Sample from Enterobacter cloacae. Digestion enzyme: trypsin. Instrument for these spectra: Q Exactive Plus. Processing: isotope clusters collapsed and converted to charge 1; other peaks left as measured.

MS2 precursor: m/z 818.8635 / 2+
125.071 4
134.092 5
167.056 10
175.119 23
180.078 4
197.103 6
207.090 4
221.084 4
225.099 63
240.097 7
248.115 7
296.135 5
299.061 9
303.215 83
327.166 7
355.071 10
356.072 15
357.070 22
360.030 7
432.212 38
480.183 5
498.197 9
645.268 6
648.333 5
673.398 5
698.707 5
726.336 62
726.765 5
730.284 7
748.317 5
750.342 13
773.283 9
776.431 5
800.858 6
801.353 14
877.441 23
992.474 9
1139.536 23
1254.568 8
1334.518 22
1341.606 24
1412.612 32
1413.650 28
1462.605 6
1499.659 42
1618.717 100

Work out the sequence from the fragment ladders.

Precursor (2+) at m/z 818.8635: neutral mass 1635.712 Da.

y ladder, read from the C-terminal end, beginning with water plus a proton (19.018):
y1 175.119: +156.101 = R
y2 303.215: +128.096 = K
y? 648.333: +345.118 = a gap, not read here
y? 877.441: +229.108 = a gap that fits Q + T (order open)
y? 992.474: +115.033 = D
y? 1139.536: +147.062 = F
y? 1254.568: +115.032 = D
y? 1341.606: +87.038 = S
y? 1499.659: +158.053 = a gap that fits A + S, or G + T (order open)
Going from the last y ion to the whole peptide (MH+): 137.06 = H

b ions: N-terminus first, starting mass one proton (1.007):
b2 225.099: +224.092 = a gap that fits H + S (order open)
b3 296.135: +71.036 = A
b5 498.197: +202.062 = a gap that fits A + M, or D + S (order open)
b6 645.268: +147.071 = F
b? 1334.518: +689.250 = a gap, not read here
b? 1462.605: +128.087 = K
MH+ less water exceeds the last b ion by 156.10, corresponding to R

From b 225.099, y 1499.659 and the neutral mass: 87.03 = S

Sequence with mass gaps: HSASDFD{229.108}{345.118}KR.

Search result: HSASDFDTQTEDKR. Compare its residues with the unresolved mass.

TQ weighs 229.106, for the gap of 229.108.
TED weighs 345.117, for the gap of 345.118.
The whole peptide comes to 1635.712 Da, against 1635.712 measured.

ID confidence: 0.99
What each peak is: 303.215 is y2 | 225.099 is b2 | 1499.659 is y13 | 1412.612 is y12 | 1341.606 is y11 | 877.441 is y7 | 1139.536 is y9 | 175.119 is y1 | 1334.518 is b12 | 750.342 is y13++ | 992.474 is y8 | 498.197 is b5 | 1254.568 is y10 | 1462.605 is b13 | 197.103 is a2 | 645.268 is b6 | 480.183 is b5-H2O | 296.135 is b3 | 648.333 is y5 | 207.090 is b2-H2O